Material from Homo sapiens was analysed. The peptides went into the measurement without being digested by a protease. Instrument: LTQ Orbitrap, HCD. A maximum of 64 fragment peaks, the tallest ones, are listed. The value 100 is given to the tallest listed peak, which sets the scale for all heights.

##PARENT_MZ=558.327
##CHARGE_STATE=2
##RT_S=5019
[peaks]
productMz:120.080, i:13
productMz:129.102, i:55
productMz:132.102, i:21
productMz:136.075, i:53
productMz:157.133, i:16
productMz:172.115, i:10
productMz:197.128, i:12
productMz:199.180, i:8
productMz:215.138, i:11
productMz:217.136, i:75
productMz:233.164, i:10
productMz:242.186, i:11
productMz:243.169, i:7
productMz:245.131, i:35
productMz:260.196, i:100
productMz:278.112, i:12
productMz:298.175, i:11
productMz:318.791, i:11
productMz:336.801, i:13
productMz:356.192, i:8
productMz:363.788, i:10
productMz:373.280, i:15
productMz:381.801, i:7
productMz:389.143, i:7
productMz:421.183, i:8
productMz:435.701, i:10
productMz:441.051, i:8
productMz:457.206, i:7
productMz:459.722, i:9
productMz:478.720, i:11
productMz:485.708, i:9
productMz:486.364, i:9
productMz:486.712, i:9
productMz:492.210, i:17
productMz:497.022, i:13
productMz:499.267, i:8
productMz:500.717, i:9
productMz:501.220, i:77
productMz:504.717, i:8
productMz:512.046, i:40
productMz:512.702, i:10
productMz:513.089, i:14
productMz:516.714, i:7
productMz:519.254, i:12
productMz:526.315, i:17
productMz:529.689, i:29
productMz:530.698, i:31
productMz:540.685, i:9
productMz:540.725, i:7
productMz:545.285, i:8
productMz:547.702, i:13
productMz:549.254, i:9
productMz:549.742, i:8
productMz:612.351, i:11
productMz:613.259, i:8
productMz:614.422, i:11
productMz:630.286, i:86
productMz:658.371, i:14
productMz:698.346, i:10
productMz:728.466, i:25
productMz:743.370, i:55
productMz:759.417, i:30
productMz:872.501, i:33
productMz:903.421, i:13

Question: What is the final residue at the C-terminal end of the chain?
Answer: Leucine or isoleucine (L/I)

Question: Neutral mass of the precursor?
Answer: 1114.639 Da, from (m/z − 1.00728) × 2.

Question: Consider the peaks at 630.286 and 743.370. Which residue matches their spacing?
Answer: The interval measures 113.084 and matches leucine or isoleucine (L/I), residue mass 113.084.

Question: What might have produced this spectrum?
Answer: (-17.03)-QLYNQIIKL (confidence 99%)

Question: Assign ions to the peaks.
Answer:
132.102	y1
260.196	y2
373.280	y3
486.364	y4
614.422	y5
728.466	y6
630.286	b5
743.370	b6
242.186	y2-H2O
243.169	y2-NH3
613.259	b5-NH3
197.128	a2
356.192	NQI internal
519.254	LYNQ internal
136.075	immonium Y

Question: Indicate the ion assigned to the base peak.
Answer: Identity of m/z 260.196: y2 - the last 2 residues (KL), charge 1+.

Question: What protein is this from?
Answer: Signal recognition particle subunit SRP72 (SRP72, O76094), residues 247 to 255.

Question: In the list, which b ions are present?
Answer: b5 and b6.